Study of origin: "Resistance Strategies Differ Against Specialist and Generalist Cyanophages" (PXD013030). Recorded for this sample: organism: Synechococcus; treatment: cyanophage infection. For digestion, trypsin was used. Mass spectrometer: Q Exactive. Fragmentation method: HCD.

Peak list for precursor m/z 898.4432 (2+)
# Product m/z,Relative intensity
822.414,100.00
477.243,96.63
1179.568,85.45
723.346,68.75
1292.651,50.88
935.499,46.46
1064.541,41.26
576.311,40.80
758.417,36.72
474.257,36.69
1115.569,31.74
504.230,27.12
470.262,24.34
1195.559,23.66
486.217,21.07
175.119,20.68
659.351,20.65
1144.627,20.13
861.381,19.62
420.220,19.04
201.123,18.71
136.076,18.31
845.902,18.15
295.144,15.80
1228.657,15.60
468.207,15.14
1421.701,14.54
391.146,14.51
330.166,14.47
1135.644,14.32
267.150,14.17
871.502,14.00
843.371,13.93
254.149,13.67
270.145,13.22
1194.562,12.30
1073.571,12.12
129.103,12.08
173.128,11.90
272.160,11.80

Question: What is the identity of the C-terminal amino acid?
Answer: Arginine (R).

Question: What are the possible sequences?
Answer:
#1 LSSSELDEIVM[+15.9949]VGGSTR (99%)

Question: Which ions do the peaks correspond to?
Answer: {"173.128": "a2+", "175.119": "y1+", "201.123": "b2+", "270.145": "b3-H2O+", "330.166": "int(SEL)", "391.146": "int(SSSE)", "420.220": "y4+", "477.243": "y5+", "486.217": "b5-H2O+", "504.230": "b5+", "576.311": "y6+", "659.351": "y7-CH4SO+", "723.346": "y7+", "758.417": "y8-CH4SO+", "822.414": "y8+", "843.371": "b8-H2O+", "861.381": "b8+", "871.502": "y9-CH4SO+", "935.499": "y9+", "1064.541": "y10+", "1115.569": "y11-CH4SO+", "1179.568": "y11+", "1228.657": "y12-CH4SO+", "1292.651": "y12+", "1421.701": "y13+"}

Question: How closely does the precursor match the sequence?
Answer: Calculated m/z 898.4407 implies an error of +2.7 ppm.

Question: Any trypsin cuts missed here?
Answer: No site was missed.

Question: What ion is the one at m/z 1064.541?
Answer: m/z 1064.541 is assigned as y10+, that is, the last 10 residues (EIVMVGGSTR), charge 1+.

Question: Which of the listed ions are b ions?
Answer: b2, b5 and b8.